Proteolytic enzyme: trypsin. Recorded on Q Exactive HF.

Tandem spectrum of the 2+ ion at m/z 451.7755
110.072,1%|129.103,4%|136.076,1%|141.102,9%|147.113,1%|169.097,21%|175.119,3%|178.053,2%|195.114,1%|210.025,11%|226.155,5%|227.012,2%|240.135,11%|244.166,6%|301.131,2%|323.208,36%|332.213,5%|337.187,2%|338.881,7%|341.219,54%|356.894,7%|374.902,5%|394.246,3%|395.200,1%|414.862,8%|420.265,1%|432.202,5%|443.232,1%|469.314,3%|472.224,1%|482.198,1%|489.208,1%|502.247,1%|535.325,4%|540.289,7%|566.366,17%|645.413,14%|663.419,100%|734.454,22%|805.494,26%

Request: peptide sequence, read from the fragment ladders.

From precursor m/z 451.7755 and charge 2+, the neutral mass comes to 901.536 Da.

Take water plus a proton (19.018) as the start and read the y series from the C-terminus:
y1 147.113: +128.095 = K
y2 244.166: +97.053 = P
y3 341.219: +97.053 = P
y4 469.314: +128.095 = K
y5 566.366: +97.052 = P
y6 663.419: +97.053 = P
y7 734.454: +71.035 = A
y8 805.494: +71.040 = A
How far from the last y ion to MH+? 97.05 = P

We read the b series from the N-terminus, starting from a proton (1.007):
b2 169.097: +168.090 = a gap that fits A + P (order open)
b3 240.135: +71.038 = A
b4 337.187: +97.052 = P

Calculated mass 901.539 Da; matched peptide PAAPPKPPK.

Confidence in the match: confident
Ion assignments: 129.103: y1-H2O, 141.102: a2, 147.113: y1, 169.097: b2, 195.114: PP internal, 226.155: y2-H2O, 240.135: b3, 244.166: y2, 323.208: y3-H2O, 332.213: y6^2+, 337.187: b4, 341.219: y3, 394.246: APPK internal, 469.314: y4, 566.366: y5, 663.419: y6, 734.454: y7, 805.494: y8